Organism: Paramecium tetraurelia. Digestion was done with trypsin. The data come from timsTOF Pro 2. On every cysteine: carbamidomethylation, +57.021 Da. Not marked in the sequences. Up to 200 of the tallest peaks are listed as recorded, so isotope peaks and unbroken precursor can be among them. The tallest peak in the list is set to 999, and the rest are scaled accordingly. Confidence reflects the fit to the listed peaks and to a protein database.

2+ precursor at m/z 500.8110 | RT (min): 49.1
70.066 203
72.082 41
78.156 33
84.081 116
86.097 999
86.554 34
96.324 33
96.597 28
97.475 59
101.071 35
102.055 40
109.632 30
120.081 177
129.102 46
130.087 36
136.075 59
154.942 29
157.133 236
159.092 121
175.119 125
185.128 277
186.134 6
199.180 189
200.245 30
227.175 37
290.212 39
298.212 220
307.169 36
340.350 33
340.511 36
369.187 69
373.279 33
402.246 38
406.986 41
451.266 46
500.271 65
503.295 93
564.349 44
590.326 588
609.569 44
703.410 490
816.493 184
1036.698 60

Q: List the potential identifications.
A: ALILSTLNR, 0.99

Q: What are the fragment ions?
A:
86.10 imm. L/I
590.33 y_5
703.41 y_6
185.13 b_2
157.13 a_2
298.21 b_3
199.18 int. LI-28
816.49 y_7
175.12 y_1
503.30 y_4
402.25 y_3
227.18 int. LI

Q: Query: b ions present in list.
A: b2 and b3.